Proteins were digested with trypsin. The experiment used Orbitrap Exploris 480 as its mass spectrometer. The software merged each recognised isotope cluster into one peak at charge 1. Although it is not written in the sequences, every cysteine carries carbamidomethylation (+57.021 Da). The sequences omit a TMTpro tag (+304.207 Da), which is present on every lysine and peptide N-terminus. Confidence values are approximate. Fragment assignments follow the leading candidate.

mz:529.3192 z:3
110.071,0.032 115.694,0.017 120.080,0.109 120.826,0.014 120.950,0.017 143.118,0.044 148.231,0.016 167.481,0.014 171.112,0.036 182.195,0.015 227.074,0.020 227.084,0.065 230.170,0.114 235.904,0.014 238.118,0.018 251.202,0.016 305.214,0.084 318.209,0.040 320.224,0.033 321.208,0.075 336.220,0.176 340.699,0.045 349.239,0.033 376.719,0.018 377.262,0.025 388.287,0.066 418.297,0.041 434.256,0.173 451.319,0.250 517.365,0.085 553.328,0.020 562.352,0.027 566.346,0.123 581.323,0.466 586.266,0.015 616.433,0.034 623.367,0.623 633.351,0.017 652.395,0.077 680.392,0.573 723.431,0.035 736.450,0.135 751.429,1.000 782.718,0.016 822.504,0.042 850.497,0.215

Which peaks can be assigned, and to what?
{"F immonium": 120.080, "internal VA-28": 143.118, "internal VA": 171.112, "tag ion": 305.214, "b1": 434.256, "y1": 451.319, "a2": 553.328, "y2": 566.346, "b2": 581.323, "y3": 623.367, "a3": 652.395, "b3": 680.392, "a4": 723.431, "y4": 736.450, "b4": 751.429, "a5": 822.504, "b5": 850.497}

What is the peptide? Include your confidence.
EFVAVLGDK
P(correct): 99%
Not ruled out: none